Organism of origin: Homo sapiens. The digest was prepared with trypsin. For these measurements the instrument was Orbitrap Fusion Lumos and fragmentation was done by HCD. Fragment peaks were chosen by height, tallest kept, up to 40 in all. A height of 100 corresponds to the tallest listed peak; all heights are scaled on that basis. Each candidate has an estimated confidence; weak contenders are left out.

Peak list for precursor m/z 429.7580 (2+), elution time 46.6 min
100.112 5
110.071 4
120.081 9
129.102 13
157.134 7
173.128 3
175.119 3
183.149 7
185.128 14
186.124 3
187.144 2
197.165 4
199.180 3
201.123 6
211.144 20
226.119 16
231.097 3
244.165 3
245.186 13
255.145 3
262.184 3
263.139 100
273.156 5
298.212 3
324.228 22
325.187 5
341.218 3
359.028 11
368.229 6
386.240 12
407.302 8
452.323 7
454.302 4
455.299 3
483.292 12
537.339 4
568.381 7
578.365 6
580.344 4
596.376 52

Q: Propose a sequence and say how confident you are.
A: SGKPLLPF (good)

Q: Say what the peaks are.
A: y2 (263.139), y7++ (386.240), b3 (273.156), b5 (483.292), b6 (596.376), b3-H2O (255.145), b6-H2O (578.365), a5 (455.299), a6 (568.381), int PL-CO (183.149), int GK (186.124), int PL (211.144), int PLL (324.228), int KPLL (452.323), imm(F) (120.081)

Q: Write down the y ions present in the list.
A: y2 and y7.

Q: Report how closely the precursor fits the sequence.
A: m/z calculated: 429.7578. Resulting error: +0.4 ppm.

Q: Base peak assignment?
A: m/z 263.139 is due to y2, that is, the last 2 residues (PF), charge 1+.